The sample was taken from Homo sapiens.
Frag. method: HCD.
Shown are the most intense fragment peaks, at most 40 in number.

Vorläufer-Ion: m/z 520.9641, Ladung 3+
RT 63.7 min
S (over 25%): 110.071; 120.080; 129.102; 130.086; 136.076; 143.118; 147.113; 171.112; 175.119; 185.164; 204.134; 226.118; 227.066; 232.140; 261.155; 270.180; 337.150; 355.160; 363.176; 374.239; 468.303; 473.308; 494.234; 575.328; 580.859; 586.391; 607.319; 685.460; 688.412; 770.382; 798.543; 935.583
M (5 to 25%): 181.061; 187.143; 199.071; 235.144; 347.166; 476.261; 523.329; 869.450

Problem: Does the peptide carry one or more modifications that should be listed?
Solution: No modifications to list.

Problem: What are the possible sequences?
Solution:
#1 EDGVPQHLVLVLGGK - 0.99

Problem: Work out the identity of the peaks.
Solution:
  129.102 y1-H2O
  261.155 y3
  374.239 y4
  685.460 y7
  586.391 y6
  147.113 y1
  227.066 b2-H2O
  580.859 y11++
  110.071 imm H
  798.543 y8
  468.303 y9++
  363.176 int. PQH
  575.328 int. PQHLV
  130.086 y1-NH3
  473.308 y5
  204.134 y2
  270.180 int. VLG
  688.412 int. PQHLVL
  476.261 int. PQHL